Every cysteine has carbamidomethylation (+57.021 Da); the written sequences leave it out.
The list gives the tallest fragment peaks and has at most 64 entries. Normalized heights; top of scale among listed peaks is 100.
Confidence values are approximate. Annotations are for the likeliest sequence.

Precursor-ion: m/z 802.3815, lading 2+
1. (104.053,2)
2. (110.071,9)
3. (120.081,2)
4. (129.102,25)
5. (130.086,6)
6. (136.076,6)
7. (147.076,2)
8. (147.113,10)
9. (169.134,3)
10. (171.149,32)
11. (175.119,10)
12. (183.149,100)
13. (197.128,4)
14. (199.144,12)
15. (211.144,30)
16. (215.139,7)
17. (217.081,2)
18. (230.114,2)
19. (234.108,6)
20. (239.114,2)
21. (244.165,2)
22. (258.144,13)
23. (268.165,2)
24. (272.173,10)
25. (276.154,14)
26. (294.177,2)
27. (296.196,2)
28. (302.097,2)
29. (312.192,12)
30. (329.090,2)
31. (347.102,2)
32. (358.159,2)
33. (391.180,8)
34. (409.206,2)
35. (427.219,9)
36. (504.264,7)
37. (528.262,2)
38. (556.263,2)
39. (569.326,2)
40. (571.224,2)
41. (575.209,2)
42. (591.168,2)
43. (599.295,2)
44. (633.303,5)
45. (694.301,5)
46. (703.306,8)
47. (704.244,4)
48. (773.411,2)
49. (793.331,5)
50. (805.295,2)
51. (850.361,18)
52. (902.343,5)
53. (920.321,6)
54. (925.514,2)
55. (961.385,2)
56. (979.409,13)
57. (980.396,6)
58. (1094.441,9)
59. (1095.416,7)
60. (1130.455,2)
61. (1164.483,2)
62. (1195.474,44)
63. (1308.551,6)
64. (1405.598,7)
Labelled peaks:
- y1 +K, 147.113
- y2 +E, 276.154
- y3 +D, 391.180
- y4 +L, 504.264
- y5 +E, 633.303
- y6 +C, 793.331
- y7 +G, 850.361
- y8 +E, 979.409
- y9 +D, 1094.441
- y10 +T, 1195.474
- y11 +I, 1308.551
- y12 +P, 1405.598
- y12²⁺, 703.306
- b2 +VV, 199.144
- b3 +P, 296.196
- y1-H2O, 129.102
- y1-NH3, 130.086
- y2-H2O, 258.144
- y8-H2O, 961.385
- y12-H2O²⁺, 694.301
- a2, 171.149
- int VP-CO, 169.134
- int PI-CO, 183.149
- int VP, 197.128
- int PI, 211.144
- int IT, 215.139
- int TD, 217.081
- int DEG, 302.097
- int PIT, 312.192
- int EGC-H2O, 329.090
- int EGC, 347.102
- int ELD, 358.159
- int PITD, 427.219
- int PITDE, 556.263
Likeliest peptide: VVPITDEGCELDEK (secure, 99%)
Mods: only the fixed ones
Chemical formula: C67H110N16O27S
Error: +2.3 ppm
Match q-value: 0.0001
Observed mass: 1602.748 Da
Residues the ladder does not order: none

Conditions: organism=Neurospora crassa. The sample: strain: FGSC 2489; genotype: wild type; medium: Vogel's salts, pre-grown on 2% sucrose; treatment: glucomannodextrins; dose: 2 mM; time: 2 minute. Digest: trypsin. The data come from Q Exactive.